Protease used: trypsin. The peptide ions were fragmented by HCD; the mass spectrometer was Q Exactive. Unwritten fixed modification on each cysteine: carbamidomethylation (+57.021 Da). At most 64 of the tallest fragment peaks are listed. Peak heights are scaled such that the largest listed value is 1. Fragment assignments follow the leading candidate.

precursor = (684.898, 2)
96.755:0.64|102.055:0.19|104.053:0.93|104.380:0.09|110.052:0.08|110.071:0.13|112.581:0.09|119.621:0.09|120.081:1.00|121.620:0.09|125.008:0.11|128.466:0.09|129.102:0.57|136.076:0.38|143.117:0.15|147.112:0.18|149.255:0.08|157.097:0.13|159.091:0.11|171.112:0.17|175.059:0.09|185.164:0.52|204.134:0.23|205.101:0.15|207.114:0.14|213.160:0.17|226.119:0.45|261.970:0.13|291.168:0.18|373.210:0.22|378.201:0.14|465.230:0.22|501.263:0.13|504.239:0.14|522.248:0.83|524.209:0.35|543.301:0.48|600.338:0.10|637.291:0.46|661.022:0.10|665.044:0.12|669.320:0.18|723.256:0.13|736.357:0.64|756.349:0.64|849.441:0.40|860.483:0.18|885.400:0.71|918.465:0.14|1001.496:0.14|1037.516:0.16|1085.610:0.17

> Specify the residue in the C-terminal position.
Lysine, K.

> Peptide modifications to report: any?
Nope.

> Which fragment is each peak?
102.055 [imm. E], 120.081 [imm. F], 129.102 [y1-H2O], 143.117 [a2], 147.112 [y1], 171.112 [b2], 373.210 [y3], 543.301 [y10²⁺], 600.338 [y6], 860.483 [y8], 1085.610 [y10]

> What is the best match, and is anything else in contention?
GLLPQFIGVAPEK - 98%
Probably mixed in: IVDGHDVISTMESFGSSSGK (3+, m/z 684.99): 204.134 [y2], 213.160 [b2], 291.168 [y3], 465.230 [y5], 522.248 [y6], 637.291 [b6], 669.320 [y7], 736.357 [b7], 756.349 [y8], 849.441 [b8]